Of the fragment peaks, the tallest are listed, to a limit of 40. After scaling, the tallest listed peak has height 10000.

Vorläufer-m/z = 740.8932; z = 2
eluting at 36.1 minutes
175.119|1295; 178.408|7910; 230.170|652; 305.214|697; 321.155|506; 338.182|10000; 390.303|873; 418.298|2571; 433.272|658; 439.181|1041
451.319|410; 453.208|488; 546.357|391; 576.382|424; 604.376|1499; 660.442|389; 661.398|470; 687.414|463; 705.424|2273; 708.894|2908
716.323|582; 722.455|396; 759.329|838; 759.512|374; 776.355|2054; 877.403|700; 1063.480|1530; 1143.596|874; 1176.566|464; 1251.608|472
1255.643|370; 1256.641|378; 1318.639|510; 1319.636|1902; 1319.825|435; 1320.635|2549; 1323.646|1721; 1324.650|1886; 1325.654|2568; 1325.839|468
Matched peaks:
mz,ion
175.119,y1
338.182,y2
453.208,y3
776.355,y6
877.403,y7
1063.480,y8
418.298,b1
604.376,b2
705.424,b3
1143.596,b7
321.155,y2-NH3
759.329,y6-NH3
687.414,b3-H2O
390.303,a1
576.382,a2
439.181,internal PPED
305.214,tag ion
Best match: [+304.2071]-LWTPPEDYR
Est. probability: 0.99
Other contenders: none
Formula: C63[13C]7H102N14[15N]2O19
Calculated monoisotopic mass: 1479.7683 Da
Precursor error: +2.4 ppm
Explained intensity: 49%
Protein: Large ribosomal subunit protein uL13m (MRPL13, Q9BYD1)
Location: 169-177

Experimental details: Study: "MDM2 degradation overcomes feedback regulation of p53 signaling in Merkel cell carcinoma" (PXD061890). The sample was prepared from Homo sapiens. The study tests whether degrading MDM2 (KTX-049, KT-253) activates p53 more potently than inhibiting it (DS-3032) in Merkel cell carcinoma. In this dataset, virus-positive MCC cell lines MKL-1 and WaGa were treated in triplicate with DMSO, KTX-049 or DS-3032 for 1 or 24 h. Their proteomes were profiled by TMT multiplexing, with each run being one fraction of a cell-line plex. Enzymatic digestion was performed using trypsin. MS/MS on Orbitrap Fusion Lumos, fragmentation by HCD.